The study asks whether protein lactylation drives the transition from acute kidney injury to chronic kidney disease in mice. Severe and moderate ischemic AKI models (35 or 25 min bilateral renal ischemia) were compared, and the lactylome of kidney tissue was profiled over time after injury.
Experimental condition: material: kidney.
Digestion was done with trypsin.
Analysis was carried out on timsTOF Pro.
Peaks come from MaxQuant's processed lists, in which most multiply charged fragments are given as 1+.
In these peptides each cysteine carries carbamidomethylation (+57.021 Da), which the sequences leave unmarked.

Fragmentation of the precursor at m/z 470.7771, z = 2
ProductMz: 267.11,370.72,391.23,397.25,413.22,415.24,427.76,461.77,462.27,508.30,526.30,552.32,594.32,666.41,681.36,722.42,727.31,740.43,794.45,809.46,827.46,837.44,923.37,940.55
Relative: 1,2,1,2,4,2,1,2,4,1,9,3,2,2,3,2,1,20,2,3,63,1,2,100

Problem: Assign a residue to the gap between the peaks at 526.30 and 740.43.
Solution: Spacing 214.13 -> lysine (K) with hydroxyisobutyrylation, residue mass 214.13.

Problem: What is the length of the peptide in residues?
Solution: Number of residues: 7.

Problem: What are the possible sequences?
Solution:
1. ISK(+86.04)IHEK, 0.90

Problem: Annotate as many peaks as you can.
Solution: int(HE) 267.11 | y5^2 370.72 | b3-H2O 397.25 | y3 413.22 | parent-H2O^2 461.77 | parent-NH3^2 462.27 | y4-H2O 508.30 | y4 526.30 | int(SK(+86.04)IH) 552.32 | y5-H2O 722.42 | y5 740.43 | b6 794.45 | y6-H2O 809.46 | y6 827.46 | parent 940.55

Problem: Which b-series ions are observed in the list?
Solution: b6.

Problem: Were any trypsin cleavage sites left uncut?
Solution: None present.

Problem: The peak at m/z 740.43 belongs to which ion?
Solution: At m/z 740.43 the ion is y5, which denotes the last 5 residues (KIHEK), charge 1+.

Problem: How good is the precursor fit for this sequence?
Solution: The computed m/z is 470.7767; the error is therefore +0.8 ppm.